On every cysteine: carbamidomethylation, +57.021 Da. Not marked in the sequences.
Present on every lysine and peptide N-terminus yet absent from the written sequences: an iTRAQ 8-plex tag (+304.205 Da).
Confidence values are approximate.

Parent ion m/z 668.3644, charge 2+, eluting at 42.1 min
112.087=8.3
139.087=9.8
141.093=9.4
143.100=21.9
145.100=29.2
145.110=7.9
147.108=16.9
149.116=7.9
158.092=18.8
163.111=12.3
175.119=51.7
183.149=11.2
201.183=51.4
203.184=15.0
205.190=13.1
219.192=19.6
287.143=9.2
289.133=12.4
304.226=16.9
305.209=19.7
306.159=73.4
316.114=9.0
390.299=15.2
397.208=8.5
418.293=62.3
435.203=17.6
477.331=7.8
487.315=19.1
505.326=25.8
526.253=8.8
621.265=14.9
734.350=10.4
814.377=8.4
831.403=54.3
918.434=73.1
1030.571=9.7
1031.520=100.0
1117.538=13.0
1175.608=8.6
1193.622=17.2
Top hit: LSPLGEEMR
Confidence: 99%
Other possibilities: none
Mass error: -2.1 ppm; Protein: Apolipoprotein A-I (APOA1, P02647); Neutral mass: 1334.714 Da
Assignments: 112.087 = immonium R-17, 158.092 = y1-17, 175.119 = y1, 289.133 = y2-17, 306.159 = y2, 316.114 = internal GEE, 390.299 = a1, 397.208 = internal PLGE, 418.293 = b1, 435.203 = y3, 477.331 = a2, 487.315 = b2-18, 505.326 = b2, 526.253 = internal PLGEE, 621.265 = y5, 734.350 = y6, 814.377 = y7-17, 831.403 = y7, 918.434 = y8, 1030.571 = b7

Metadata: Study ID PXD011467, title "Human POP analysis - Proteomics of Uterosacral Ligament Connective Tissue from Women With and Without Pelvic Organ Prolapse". Taxonomy: Homo sapiens. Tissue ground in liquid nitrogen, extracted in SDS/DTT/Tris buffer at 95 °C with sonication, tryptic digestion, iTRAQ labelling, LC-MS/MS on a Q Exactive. Recorded for this sample: material: uterosacral ligament connective tissue. The protein sample was treated with trypsin for digestion. What were the spectra measured on? Q Exactive.